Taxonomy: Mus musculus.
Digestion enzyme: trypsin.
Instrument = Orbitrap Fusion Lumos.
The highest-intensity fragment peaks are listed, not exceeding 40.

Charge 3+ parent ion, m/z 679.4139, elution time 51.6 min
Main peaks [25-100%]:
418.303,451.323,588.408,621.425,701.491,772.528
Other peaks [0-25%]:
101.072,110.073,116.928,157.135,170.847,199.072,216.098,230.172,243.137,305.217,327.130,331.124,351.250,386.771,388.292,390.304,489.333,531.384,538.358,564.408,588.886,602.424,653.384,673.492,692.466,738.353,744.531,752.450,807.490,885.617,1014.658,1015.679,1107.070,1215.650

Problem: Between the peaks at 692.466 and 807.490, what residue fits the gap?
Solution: Here the gap is 115.024, a match for aspartate (D) with its residue mass of 115.027.

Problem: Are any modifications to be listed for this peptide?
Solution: Yes: a TMTpro tag on the N-terminus and a TMTpro tag on K14.

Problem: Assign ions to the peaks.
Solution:
451.323 → y1 +K(+304.21)
564.408 → y2 +I
621.425 → y3 +G
692.466 → y4 +A
807.490 → y5 +D
418.303 → b1 +(+304.21)-I
531.384 → b2 +L
588.408 → b3 +G
701.491 → b4 +L
772.528 → b5 +A
885.617 → b6 +I
1014.658 → b7 +E
390.304 → a1
673.492 → a4
744.531 → a5
216.098 → int SQ
243.137 → int IE
101.072 → immonium Q
305.217 → intact tag

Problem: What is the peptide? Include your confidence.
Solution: (+304.21)-ILGLAIESQDAGIK(+304.21) 99%

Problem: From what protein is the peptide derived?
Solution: Synaptosomal-associated protein 23 (Snap23, O09044), residues 27 to 40.

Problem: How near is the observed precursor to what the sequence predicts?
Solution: Using the theoretical m/z of 679.4131, one obtains an error of +1.2 ppm.